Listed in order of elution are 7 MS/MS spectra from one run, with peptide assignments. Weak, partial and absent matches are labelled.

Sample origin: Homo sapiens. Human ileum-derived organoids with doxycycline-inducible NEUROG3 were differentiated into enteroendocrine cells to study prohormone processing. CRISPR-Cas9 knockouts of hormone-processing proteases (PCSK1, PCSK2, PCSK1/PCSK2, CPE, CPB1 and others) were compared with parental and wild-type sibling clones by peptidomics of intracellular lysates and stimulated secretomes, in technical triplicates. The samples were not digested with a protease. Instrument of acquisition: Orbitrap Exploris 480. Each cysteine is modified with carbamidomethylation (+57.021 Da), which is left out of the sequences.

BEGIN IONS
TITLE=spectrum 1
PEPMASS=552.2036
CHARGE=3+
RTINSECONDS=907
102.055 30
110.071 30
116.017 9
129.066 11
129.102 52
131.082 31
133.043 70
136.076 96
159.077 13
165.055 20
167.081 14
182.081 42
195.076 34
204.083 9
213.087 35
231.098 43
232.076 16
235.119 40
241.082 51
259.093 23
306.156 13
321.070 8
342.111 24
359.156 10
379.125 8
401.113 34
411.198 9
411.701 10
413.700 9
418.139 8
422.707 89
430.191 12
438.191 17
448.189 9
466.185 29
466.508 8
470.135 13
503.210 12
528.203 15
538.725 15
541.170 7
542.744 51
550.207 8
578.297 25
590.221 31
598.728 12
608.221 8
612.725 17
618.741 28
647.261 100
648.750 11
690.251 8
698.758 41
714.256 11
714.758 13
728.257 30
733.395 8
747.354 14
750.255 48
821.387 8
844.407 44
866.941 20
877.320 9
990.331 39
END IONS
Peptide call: EECCAKDDPHACY [very high, 99%]
Mods: only the fixed ones
Matched intensity: 57%
Order not shown by the fragments: H10-A11
Matched peaks:
- a1, 102.055
- imm H, 110.071
- imm C(cam), 133.043
- imm Y, 136.076
- y1, 182.081
- internal DP, 213.087
- a2, 231.098
- internal CA, 232.076
- internal PH, 235.119
- b2-H2O, 241.082
- b2, 259.093
- internal PHA, 306.156
- internal CC, 321.070
- y2, 342.111
- internal KDD, 359.156
- b3-H2O, 401.113
- internal AKDD, 430.191
- internal PHAC, 466.185
- y8^2, 503.210
- y9^2, 538.725
- y4, 550.207
- b10-H2O^2, 612.725
- y10^2, 618.741
- y5, 647.261
- y11-NH3^2, 690.251
- y11^2, 698.758
- b12-H2O^2, 728.257
- y7, 877.320
- b8-H2O, 990.331

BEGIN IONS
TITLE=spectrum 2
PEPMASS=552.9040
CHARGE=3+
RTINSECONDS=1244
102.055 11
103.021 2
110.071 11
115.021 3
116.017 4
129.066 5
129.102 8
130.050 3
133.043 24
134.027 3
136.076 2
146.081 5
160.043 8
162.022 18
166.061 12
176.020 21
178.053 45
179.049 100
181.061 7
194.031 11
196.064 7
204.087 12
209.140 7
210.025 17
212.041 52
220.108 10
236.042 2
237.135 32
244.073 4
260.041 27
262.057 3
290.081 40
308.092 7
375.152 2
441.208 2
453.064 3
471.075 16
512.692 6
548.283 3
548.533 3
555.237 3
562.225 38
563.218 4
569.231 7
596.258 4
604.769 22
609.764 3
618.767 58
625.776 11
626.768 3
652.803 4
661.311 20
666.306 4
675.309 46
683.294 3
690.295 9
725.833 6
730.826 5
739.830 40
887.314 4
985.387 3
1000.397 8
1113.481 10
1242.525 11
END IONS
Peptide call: VHKECCHGDLLEC [high, 90%]
Mods: only the fixed ones
Matched intensity: 49%
Order not shown by the fragments: V1-H2, K3-D9
Matched peaks:
- imm E, 102.055
- imm H, 110.071
- imm C(cam), 133.043
- y1, 179.049
- a2, 209.140
- b2, 237.135
- y2-H2O, 290.081
- y2, 308.092
- internal HKEC, 555.237
- b9^2, 562.225
- b10-H2O^2, 609.764
- b10^2, 618.767
- b11-H2O^2, 666.306
- b11^2, 675.309
- b12-H2O^2, 730.826
- b12^2, 739.830
- y8-H2O, 985.387

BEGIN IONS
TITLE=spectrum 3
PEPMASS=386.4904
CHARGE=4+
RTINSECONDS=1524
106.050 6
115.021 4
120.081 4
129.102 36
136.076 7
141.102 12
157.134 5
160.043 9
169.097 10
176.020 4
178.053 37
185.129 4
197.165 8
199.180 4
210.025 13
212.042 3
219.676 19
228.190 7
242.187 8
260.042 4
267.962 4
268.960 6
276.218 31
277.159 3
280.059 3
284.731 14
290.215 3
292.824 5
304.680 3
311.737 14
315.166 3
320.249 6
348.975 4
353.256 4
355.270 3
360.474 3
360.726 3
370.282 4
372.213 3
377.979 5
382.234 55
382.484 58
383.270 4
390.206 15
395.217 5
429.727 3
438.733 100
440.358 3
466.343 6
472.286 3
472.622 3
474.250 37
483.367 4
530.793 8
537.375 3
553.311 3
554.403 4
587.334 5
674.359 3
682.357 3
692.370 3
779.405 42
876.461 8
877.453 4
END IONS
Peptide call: KIKIIAPPERKYS [very high, 99%]
Mods: none
Matched intensity: 60%
Order not shown by the fragments: R10-Y12
Matched peaks:
- y1, 106.050
- imm Y, 136.076
- internal AP-CO, 141.102
- internal IA-CO, 157.134
- internal AP, 169.097
- internal IA, 185.129
- b2, 242.187
- y4^2, 277.159
- b5-NH3^2, 290.215
- y7^3, 292.824
- b3-NH3, 353.256
- internal IKI, 355.270
- b3, 370.282
- precursor-NH3^4, 382.234
- precursor-NH3^4+i, 382.484
- y6^2, 390.206
- y7-H2O^2, 429.727
- y7^2, 438.733
- b4-NH3, 466.343
- y12^3, 472.286
- y12^3+i, 472.622
- y8^2, 474.250
- b4, 483.367
- y9^2, 530.793
- y4, 553.311
- y10^2, 587.334
- internal PERKY, 674.359
- y5, 682.357
- y6, 779.405
- y7, 876.461

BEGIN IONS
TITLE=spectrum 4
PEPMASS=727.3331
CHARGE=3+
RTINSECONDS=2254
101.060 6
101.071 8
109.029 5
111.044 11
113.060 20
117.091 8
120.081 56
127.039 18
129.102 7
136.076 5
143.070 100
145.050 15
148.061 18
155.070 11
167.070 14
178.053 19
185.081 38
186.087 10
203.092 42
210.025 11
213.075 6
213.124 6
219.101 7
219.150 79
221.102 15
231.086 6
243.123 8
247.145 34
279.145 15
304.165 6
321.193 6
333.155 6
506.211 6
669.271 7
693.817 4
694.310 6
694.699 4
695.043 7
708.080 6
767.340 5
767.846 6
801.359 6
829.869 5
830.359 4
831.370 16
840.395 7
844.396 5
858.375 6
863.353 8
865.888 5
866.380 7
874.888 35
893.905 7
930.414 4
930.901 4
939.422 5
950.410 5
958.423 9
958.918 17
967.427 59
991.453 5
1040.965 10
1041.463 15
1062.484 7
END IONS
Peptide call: VFGQSGAGNNWAKGHYTEGAE [very high, 99%]
Mods: none
Matched intensity: 50%
Order not shown by the fragments: G6-A7, G8-W11, G14-H15, T17-G19
Matched peaks:
- imm Q, 101.071
- imm F, 120.081
- imm Y, 136.076
- y1, 148.061
- internal GQ, 186.087
- y2, 219.101
- a2, 219.150
- b2, 247.145
- b3, 304.165
- internal FGQ, 333.155
- y5, 506.211
- y6, 669.271
- y20^3, 694.310
- y14^2, 767.340
- y14^2+i, 767.846
- b9-NH3, 801.359
- y16^2, 831.370
- y8, 863.353
- y17-H2O^2, 865.888
- y17-NH3^2, 866.380
- y17^2, 874.888
- y18-NH3^2, 930.414
- y19-H2O^2, 958.423
- y19-NH3^2, 958.918
- y19^2, 967.427
- y9, 991.453
- y20^2, 1040.965
- y20^2+i, 1041.463
- y10, 1062.484

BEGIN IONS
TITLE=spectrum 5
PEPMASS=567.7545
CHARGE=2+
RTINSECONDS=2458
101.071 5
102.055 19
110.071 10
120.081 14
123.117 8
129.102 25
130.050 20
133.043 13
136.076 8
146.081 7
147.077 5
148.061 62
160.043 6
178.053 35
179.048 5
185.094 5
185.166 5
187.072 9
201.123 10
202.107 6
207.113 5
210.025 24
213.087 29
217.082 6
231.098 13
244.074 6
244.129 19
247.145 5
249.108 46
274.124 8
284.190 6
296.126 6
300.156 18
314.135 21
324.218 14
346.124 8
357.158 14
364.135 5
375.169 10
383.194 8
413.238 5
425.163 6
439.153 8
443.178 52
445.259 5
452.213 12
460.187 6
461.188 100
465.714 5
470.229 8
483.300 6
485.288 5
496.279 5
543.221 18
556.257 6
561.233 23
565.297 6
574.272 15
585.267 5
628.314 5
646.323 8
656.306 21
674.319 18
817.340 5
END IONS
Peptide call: ADICTLPDTE [very high, 99%]
Mods: only the fixed ones
Matched intensity: 65%
Order not shown by the fragments: A1-D2
Matched peaks:
- imm E, 102.055
- y1-H2O, 130.050
- imm C(cam), 133.043
- y1, 148.061
- internal PD-CO, 185.094
- b2, 187.072
- internal PD, 213.087
- internal DT, 217.082
- y2-H2O, 231.098
- y2, 249.108
- internal IC, 274.124
- internal PDT-H2O, 296.126
- b3, 300.156
- internal PDT, 314.135
- y3-H2O, 346.124
- internal ICT-H2O, 357.158
- y3, 364.135
- internal ICT, 375.169
- y4-H2O, 443.178
- b4, 460.187
- y4, 461.188
- b5-H2O, 543.221
- y5-H2O, 556.257
- b5, 561.233
- y5, 574.272
- a6, 646.323
- b6-H2O, 656.306
- b6, 674.319
- y7-H2O, 817.340

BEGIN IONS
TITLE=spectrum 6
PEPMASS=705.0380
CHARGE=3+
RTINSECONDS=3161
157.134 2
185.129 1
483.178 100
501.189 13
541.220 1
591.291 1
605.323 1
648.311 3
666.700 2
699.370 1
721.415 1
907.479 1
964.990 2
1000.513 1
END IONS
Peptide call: LADADADLEERLKNLRRD [low, 60%]
Matched peaks:
- a2, 157.134
- b2, 185.129
- y15^3, 605.323
- b12-NH3^2, 648.311
- precursor-NH3^3, 699.370
- y11^2, 721.415
- y15^2, 907.479
- y16^2, 964.990
- y17^2, 1000.513

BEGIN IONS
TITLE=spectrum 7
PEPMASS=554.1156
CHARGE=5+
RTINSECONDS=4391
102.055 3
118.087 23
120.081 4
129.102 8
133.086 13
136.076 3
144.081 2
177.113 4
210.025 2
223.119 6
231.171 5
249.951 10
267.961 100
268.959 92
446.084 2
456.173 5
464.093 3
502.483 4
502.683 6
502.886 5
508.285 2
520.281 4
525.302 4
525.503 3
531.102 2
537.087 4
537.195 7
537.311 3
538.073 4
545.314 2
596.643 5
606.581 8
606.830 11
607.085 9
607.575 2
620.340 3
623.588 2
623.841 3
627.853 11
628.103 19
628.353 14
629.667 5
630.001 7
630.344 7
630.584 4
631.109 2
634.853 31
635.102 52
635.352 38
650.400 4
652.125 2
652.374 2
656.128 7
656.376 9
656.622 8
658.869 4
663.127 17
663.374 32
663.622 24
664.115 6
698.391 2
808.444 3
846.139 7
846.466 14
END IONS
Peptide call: (-17.03)-QAEKNVEKKIDKYTEVLKTHGLLV [low, 60%]
Matched peaks:
- imm E, 102.055
- y1, 118.087
- imm Y, 136.076
- y2, 231.171
- b15^3, 596.643
- b16^3, 629.667
- b16^3+i, 630.001
- b22^3, 846.139
- b22^3+i, 846.466